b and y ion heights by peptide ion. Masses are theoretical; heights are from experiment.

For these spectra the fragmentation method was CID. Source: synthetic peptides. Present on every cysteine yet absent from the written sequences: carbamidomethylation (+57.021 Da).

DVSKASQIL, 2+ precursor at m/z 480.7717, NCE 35
m/z: 746.441 | I: 100 y_7
m/z: 415.224 | I: 91 b_8++
m/z: 716.357 | I: 67 b_7
m/z: 829.441 | I: 61 b_8
m/z: 215.103 | I: 33 b_2
m/z: 245.186 | I: 25 y_2
m/z: 423.258 | I: 17 y_8++
m/z: 373.245 | I: 15 y_3
m/z: 588.299 | I: 13 b_6
m/z: 430.230 | I: 12 b_4
m/z: 460.277 | I: 10 y_4
m/z: 531.314 | I: 7 y_5
m/z: 358.682 | I: 6 b_7++
m/z: 501.267 | I: 6 b_5
m/z: 659.409 | I: 5 y_6
m/z: 302.135 | I: 3 b_3

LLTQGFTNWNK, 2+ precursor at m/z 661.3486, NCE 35
m/z: 548.265 | I: 100 y_9++
m/z: 866.416 | I: 62 y_7
m/z: 1095.522 | I: 46 y_9
m/z: 994.474 | I: 23 y_8
m/z: 561.278 | I: 18 y_4
m/z: 809.394 | I: 18 y_6
m/z: 604.807 | I: 12 y_10++
m/z: 447.235 | I: 11 y_3
m/z: 227.175 | I: 10 b_2
m/z: 1061.542 | I: 10 b_9
m/z: 261.156 | I: 8 y_2
m/z: 328.223 | I: 8 b_3
m/z: 456.282 | I: 7 b_4
m/z: 875.462 | I: 6 b_8
m/z: 1175.584 | I: 6 b_10
m/z: 497.741 | I: 5 y_8++
m/z: 513.303 | I: 5 b_5
m/z: 761.419 | I: 5 b_7
m/z: 1208.606 | I: 1 y_10

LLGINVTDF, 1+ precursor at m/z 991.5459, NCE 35
m/z: 826.467 | I: 100 b_8
m/z: 610.392 | I: 36 b_6
m/z: 711.440 | I: 27 b_7
m/z: 765.378 | I: 18 y_7
m/z: 595.272 | I: 15 y_5
m/z: 511.324 | I: 8 b_5
m/z: 878.462 | I: 6 y_8
m/z: 382.161 | I: 4 y_3
m/z: 397.281 | I: 3 b_4
m/z: 708.356 | I: 3 y_6
m/z: 481.229 | I: 1 y_4

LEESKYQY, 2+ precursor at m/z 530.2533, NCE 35
m/z: 817.373 | I: 100 y_6
m/z: 243.134 | I: 51 b_2
m/z: 878.425 | I: 50 b_7
m/z: 439.716 | I: 46 b_7++
m/z: 182.081 | I: 26 y_1
m/z: 688.330 | I: 19 y_5
m/z: 372.177 | I: 11 b_3
m/z: 473.203 | I: 11 y_3
m/z: 601.298 | I: 7 y_4
m/z: 344.669 | I: 6 y_5++
m/z: 750.367 | I: 6 b_6
m/z: 459.209 | I: 5 b_4
m/z: 587.304 | I: 5 b_5
m/z: 946.415 | I: 5 y_7
m/z: 310.140 | I: 4 y_2
m/z: 409.190 | I: 2 y_6++

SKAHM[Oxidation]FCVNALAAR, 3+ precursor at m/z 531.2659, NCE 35
m/z: 615.357 | I: 100 y_6
m/z: 430.277 | I: 88 y_4
m/z: 489.220 | I: 83 b_8++
m/z: 501.314 | I: 76 y_5
m/z: 317.193 | I: 54 y_3
m/z: 439.686 | I: 44 b_7++
m/z: 581.760 | I: 44 b_10++
m/z: 714.426 | I: 39 y_7
m/z: 688.832 | I: 36 y_12++
m/z: 638.302 | I: 32 b_11++
m/z: 546.242 | I: 31 b_9++
m/z: 511.266 | I: 25 y_9++
m/z: 584.784 | I: 24 y_10++
m/z: 424.230 | I: 15 b_4
m/z: 571.266 | I: 12 b_5
m/z: 874.456 | I: 12 y_8
m/z: 175.119 | I: 10 y_1
m/z: 246.156 | I: 10 y_2
m/z: 653.313 | I: 10 y_11++
m/z: 977.433 | I: 10 b_8
m/z: 359.671 | I: 8 b_6++
m/z: 437.732 | I: 8 y_8++
m/z: 673.821 | I: 8 b_12++
m/z: 308.182 | I: 7 y_6++
m/z: 718.334 | I: 7 b_6
m/z: 216.134 | I: 5 b_2
m/z: 357.716 | I: 5 y_7++
m/z: 709.339 | I: 5 b_13++
m/z: 878.365 | I: 5 b_7
m/z: 215.642 | I: 3 y_4++
m/z: 286.136 | I: 3 b_5++
m/z: 752.879 | I: 3 y_13++
m/z: 251.161 | I: 2 y_5++
m/z: 287.171 | I: 2 b_3

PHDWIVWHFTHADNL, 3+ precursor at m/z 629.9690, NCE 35
m/z: 878.903 | I: 100 b_14++
m/z: 827.394 | I: 84 y_13++
m/z: 821.881 | I: 68 b_13++
m/z: 620.299 | I: 57 y_10++
m/z: 536.225 | I: 38 b_4
m/z: 570.765 | I: 38 y_9++
m/z: 609.796 | I: 38 b_9++
m/z: 235.119 | I: 30 b_2
m/z: 728.849 | I: 30 b_11++
m/z: 764.368 | I: 30 b_12++
m/z: 748.378 | I: 24 b_6
m/z: 817.384 | I: 24 y_7
m/z: 769.881 | I: 22 y_12++
m/z: 477.725 | I: 19 y_8++
m/z: 934.457 | I: 14 b_7
m/z: 954.443 | I: 14 y_8
m/z: 350.146 | I: 11 b_3
m/z: 569.268 | I: 11 y_5
m/z: 649.309 | I: 11 b_5
m/z: 660.320 | I: 11 b_10++
m/z: 670.315 | I: 11 y_6
m/z: 895.924 | I: 11 y_14++
m/z: 1140.522 | I: 8 y_9
m/z: 246.145 | I: 5 y_2
m/z: 325.158 | I: 5 b_5++
m/z: 361.172 | I: 5 y_3
m/z: 374.692 | I: 5 b_6++
m/z: 409.196 | I: 5 y_7++
m/z: 432.209 | I: 5 y_4
m/z: 467.732 | I: 5 b_7++
m/z: 676.841 | I: 5 y_11++
m/z: 268.616 | I: 3 b_4++
m/z: 285.138 | I: 3 y_5++
m/z: 1071.516 | I: 3 b_8
m/z: 1239.591 | I: 3 y_10

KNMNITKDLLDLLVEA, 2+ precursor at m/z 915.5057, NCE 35
m/z: 806.461 | I: 100 b_14++
m/z: 870.982 | I: 71 b_15++
m/z: 756.926 | I: 58 b_13++
m/z: 700.384 | I: 19 b_12++
m/z: 1171.650 | I: 15 b_10
m/z: 601.313 | I: 14 b_5
m/z: 1286.677 | I: 14 b_11
m/z: 830.455 | I: 9 b_7
m/z: 1399.761 | I: 9 b_12
m/z: 702.360 | I: 8 b_6
m/z: 1058.566 | I: 8 b_9
m/z: 945.482 | I: 6 b_8
m/z: 643.842 | I: 5 b_11++
m/z: 1512.845 | I: 5 b_13
m/z: 586.329 | I: 4 b_10++
m/z: 1229.699 | I: 4 y_11
m/z: 544.334 | I: 3 y_5
m/z: 885.529 | I: 3 y_8
m/z: 318.166 | I: 2 y_3
m/z: 431.250 | I: 2 y_4
m/z: 473.245 | I: 2 b_8++
m/z: 529.787 | I: 2 b_9++
m/z: 728.917 | I: 2 y_13++
m/z: 772.445 | I: 2 y_7
m/z: 1128.651 | I: 2 y_10
m/z: 488.229 | I: 1 b_4
m/z: 659.361 | I: 1 y_6
m/z: 794.437 | I: 1 y_14++
m/z: 851.458 | I: 1 y_15++
m/z: 1611.914 | I: 1 b_14